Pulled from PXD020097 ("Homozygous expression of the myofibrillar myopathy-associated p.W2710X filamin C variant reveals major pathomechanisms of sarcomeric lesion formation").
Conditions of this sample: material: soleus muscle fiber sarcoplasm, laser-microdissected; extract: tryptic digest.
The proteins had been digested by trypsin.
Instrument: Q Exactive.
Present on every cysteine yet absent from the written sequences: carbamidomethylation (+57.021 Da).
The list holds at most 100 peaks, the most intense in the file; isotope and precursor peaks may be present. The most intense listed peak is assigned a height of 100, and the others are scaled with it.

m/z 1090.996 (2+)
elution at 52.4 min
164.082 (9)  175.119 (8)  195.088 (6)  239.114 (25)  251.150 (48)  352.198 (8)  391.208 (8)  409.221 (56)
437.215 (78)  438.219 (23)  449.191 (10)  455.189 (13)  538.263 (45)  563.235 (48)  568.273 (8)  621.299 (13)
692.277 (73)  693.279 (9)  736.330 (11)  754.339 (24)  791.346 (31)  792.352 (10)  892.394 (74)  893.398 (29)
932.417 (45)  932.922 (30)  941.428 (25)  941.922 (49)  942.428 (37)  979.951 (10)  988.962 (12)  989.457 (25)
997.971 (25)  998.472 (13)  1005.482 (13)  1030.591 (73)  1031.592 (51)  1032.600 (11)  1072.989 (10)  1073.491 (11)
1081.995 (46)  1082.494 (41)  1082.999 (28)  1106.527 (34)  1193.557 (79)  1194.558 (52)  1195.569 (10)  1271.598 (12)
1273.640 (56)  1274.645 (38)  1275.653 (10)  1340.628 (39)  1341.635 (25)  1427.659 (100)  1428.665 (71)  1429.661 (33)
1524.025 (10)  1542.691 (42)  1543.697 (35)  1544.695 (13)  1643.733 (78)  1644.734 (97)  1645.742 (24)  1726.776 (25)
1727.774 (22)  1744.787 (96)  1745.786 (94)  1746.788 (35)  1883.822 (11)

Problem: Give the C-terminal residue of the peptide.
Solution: It is arginine (R).

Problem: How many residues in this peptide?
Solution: 19 residues.

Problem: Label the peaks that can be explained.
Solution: y1 175.119 | HT internal 239.114 | IH internal 251.150 | IHT internal 352.198 | a4 409.221 | b4 437.215 | b4 isotope 438.219 | y3 449.191 | HTTD internal 455.189 | b5 538.263 | y4 563.235 | b6-H2O 621.299 | y5 692.277 | y5 isotope 693.279 | b7-H2O 736.330 | b7 754.339 | y6 791.346 | y6 isotope 792.352 | y7 892.394 | y7 isotope 893.398 | y16-H2O++ 932.417 | y16-H2O++ isotope 932.922 | y16++ 941.428 | y16++ isotope 941.922 | y16++ 2nd isotope 942.428 | y17-H2O++ 988.962 | y17-NH3++ 989.457 | y17++ 997.971 | y17++ isotope 998.472 | y8 1005.482 | p-H2O++ 1081.995 | p-H2O++ isotope 1082.494 | p-H2O++ 2nd isotope 1082.999 | y9 1106.527 | y10 1193.557 | y10 isotope 1194.558 | y10 2nd isotope 1195.569 | b12-H2O 1271.598 | y11 1340.628 | y11 isotope 1341.635 | y12 1427.659 | y12 isotope 1428.665 | y12 2nd isotope 1429.661 | y13 1542.691 | y13 isotope 1543.697 | y13 2nd isotope 1544.695 | y14 1643.733 | y14 isotope 1644.734 | y14 2nd isotope 1645.742 | y15-H2O 1726.776 | y15-H2O isotope 1727.774 | y15 1744.787 | y15 isotope 1745.786 | y15 2nd isotope 1746.788

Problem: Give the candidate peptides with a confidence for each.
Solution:
#1 ADIHTTDSFSTLTVENCNR (99%)

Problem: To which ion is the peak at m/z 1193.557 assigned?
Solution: m/z 1193.557 is assigned as y10, that is, the last 10 residues (STLTVENCNR), charge 1+.